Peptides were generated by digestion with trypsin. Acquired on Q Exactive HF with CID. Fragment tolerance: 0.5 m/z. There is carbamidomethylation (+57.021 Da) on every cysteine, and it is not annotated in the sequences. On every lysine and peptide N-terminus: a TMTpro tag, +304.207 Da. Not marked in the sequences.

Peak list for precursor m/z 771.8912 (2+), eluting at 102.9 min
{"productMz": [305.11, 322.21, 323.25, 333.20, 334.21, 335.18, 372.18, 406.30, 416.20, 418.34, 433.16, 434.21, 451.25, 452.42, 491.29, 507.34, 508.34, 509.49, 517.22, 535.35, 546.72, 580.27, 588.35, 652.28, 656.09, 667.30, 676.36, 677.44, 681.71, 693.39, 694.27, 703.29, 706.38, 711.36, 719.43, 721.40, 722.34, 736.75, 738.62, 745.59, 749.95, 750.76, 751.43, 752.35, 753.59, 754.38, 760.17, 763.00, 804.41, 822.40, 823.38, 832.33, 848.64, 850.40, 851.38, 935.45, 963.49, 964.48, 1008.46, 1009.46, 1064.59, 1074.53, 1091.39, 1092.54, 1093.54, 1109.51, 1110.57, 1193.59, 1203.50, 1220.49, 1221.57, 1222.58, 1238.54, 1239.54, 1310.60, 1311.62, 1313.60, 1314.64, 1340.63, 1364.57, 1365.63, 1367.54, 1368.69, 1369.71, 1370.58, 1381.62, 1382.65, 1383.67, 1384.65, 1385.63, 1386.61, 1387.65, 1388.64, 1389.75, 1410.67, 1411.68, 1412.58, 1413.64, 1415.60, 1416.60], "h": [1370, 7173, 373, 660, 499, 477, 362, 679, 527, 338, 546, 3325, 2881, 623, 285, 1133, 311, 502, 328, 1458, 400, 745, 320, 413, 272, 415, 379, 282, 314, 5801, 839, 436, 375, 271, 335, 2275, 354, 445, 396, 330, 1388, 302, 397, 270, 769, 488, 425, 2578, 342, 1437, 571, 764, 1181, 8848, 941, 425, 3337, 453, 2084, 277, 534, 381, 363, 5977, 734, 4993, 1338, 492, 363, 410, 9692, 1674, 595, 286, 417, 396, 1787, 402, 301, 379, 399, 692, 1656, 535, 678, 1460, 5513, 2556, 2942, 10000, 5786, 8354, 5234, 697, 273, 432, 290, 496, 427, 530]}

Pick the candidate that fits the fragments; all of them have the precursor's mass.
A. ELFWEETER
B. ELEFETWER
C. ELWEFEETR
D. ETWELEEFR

D, i.e. ETWELEEFR. The b and y ions that match come to 6 for A, 6 for B, 5 for C and 15 for D.

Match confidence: confident
Ion assignments:
1221.57,b7
850.40,b4
322.21,y2
1092.54,b6
693.39,y5
1109.51,y8
963.49,b5
434.21,b1
451.25,y3
763.00,precursor-18^2
721.40,b3
1008.46,y7
1222.58,b7 13C
1368.69,b8
535.35,b2
822.40,y6
305.11,y2-17
1110.57,y8 13C
507.34,a2
851.38,b4 13C
694.27,y5 13C
832.33,b4-18
580.27,y4
1093.54,b6 13C
406.30,a1
452.42,y3 13C
823.38,y6 13C
1369.71,b8 13C
1064.59,a6
1193.59,a7
964.48,b5 13C
703.29,b3-18
1074.53,b6-18
676.36,y5-17
1203.50,b7-18
722.34,b3 13C
804.41,y6-18
517.22,b2-18
1340.63,a8
1009.46,y7 13C